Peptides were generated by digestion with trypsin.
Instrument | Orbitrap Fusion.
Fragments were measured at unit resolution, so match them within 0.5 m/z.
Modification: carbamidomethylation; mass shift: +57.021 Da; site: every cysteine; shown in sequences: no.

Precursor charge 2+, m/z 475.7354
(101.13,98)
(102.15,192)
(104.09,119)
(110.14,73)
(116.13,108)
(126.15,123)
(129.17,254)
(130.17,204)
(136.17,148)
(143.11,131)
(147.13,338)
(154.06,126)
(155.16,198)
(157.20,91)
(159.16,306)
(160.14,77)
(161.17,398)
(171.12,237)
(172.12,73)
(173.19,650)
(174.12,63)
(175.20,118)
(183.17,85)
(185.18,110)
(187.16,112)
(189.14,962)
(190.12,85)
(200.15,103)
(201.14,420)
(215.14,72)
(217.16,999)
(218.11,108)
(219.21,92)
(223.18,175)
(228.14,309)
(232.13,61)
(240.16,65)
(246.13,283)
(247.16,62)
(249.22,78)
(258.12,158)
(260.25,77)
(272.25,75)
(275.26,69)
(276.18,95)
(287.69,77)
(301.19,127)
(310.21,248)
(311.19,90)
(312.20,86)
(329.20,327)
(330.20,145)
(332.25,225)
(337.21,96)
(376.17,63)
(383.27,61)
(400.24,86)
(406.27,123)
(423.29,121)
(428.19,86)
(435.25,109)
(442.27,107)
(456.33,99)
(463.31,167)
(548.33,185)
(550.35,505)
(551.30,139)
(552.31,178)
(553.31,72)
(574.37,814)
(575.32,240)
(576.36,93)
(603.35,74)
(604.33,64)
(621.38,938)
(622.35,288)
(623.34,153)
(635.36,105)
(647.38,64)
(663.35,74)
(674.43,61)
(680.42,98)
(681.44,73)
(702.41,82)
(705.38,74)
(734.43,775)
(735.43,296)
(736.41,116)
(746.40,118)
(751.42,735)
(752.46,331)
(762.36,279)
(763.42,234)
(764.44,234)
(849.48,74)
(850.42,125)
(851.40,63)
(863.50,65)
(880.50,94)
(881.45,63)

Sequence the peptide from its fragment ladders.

The 2+ precursor ion, m/z 475.7354, has neutral mass 949.456 Da.

The y series goes from the C-terminus, and its starting value is water plus a proton (19.018):
y1 147.13: +128.11 = K/Q
y2 275.26: +128.13 = K/Q
y3 332.25: +56.99 = G
y4 463.31: +131.06 = M
y5 550.35: +87.04 = S
y6 621.38: +71.03 = A
y7 734.43: +113.05 = L/I
y8 863.50: +129.07 = E
Gap between the last y ion and the whole peptide (MH+): 86.96 = S

In the b series, reading runs from the N-terminus and begins at a proton (1.007):
b2 217.16: +216.15 = a gap that could be D + T, or E + S
b3 330.20: +113.04 = L/I

Result: SEIASMGQK, 949.454 Da (calculated). Note that the steps do not separate L from I or K from Q.

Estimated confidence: 99%
Peak annotations: immonium M (104.09), y1-18 (129.17), y1 (147.13), a2 (189.14), b2 (217.16), y4(2+) (232.13), y2 (275.26), b3 (330.20), y3 (332.25), b4-18 (383.27), y4 (463.31), y5 (550.35), y5 M+1 (551.30), y6-18 (603.35), y6 (621.38), y6 M+1 (622.35), y7 (734.43), y7 M+1 (735.43), y8 (863.50)